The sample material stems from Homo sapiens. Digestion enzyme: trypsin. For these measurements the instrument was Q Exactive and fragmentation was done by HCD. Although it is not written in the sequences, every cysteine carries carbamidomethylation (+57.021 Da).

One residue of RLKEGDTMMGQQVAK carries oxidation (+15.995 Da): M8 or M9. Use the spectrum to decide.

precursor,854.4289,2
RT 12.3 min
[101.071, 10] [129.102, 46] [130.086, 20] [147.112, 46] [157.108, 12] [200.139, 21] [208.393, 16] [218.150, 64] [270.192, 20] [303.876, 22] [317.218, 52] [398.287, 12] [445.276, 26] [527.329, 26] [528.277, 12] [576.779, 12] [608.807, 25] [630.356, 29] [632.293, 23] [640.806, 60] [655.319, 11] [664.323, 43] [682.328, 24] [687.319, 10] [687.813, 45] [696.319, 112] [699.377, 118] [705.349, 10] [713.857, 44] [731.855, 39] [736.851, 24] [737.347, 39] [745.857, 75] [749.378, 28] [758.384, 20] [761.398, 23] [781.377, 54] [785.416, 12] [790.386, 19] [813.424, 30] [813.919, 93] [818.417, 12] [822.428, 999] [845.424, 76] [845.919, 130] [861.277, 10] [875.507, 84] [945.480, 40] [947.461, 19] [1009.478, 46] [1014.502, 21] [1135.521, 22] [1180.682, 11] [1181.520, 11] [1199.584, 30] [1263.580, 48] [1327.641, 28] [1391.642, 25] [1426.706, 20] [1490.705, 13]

The site of modification is M8; the peptide is RLKEGDTM[Oxidation]MGQQVAK. For y7+ at 761.398 and b8+ at 947.461, M8 gives a match and placement on M9 gives none.

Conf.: 0.99
Labelled peaks: imm(Q) 101.071, y1-H2O+ 129.102, y1-NH3+ 130.086, y1+ 147.112, y2-H2O+ 200.139, y2+ 218.150, b2+ 270.192, y3+ 317.218, b3+ 398.287, y4+ 445.276, b4+ 527.329, y6+ 630.356, b11++ 632.293, b12-H2O++ 687.319, b12-NH3++ 687.813, b12++ 696.319, b6+ 699.377, b13-H2O++ 736.851, b13-NH3++ 737.347, b13++ 745.857, y7+ 761.398, b14++ 781.377, parent-CH4SO++ 822.428, parent-H2O++ 845.424, parent-NH3++ 845.919, y9-CH4SO+ 945.480, b8+ 947.461, y9+ 1009.478, b9-CH4SO+ 1014.502, b10+ 1135.521, y11+ 1181.520, b11-CH4SO+ 1199.584, b11+ 1263.580, b12-CH4SO+ 1327.641, b12+ 1391.642, b13-CH4SO+ 1426.706, b13+ 1490.705